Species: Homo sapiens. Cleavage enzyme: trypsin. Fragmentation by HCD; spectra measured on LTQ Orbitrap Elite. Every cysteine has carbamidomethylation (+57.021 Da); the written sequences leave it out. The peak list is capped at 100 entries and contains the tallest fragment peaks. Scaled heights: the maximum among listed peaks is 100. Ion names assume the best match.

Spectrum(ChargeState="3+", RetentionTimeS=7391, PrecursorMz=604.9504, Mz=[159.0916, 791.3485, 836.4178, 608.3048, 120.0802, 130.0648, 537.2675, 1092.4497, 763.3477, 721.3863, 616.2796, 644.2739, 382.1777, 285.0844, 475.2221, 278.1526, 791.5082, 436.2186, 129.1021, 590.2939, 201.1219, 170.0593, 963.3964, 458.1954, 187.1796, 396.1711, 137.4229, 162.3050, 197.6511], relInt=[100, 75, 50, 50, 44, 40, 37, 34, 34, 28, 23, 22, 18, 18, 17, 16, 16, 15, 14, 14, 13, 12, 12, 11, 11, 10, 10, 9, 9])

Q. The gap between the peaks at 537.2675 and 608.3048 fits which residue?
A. It works out to 71.0373, which fits alanine (A) (residue mass 71.0371).

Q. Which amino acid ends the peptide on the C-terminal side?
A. It is lysine (K).

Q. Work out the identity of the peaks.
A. 278.1526 [y2 +MK], 436.2186 [y4 +GT], 537.2675 [y5 +T], 608.3048 [y6 +A], 721.3863 [y7 +L], 836.4178 [y8 +D], 458.1954 [b4], 644.2739 [b5 +W], 791.3485 [b6 +F], 396.1711 [b6++], 1092.4497 [b8 +WD], 129.1021 [y1-H2O], 590.2939 [y6-H2O], 616.2796 [a5], 763.3477 [a6], 120.0802 [F immonium], 159.0916 [W immonium]

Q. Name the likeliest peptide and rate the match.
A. GDREWFWDLATGTMK
Probability: 99%

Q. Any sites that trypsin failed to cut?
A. Missed cleavage count: 1; located after R3.

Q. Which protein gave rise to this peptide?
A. Hemopexin (HPX, P02790), residues 164 to 178.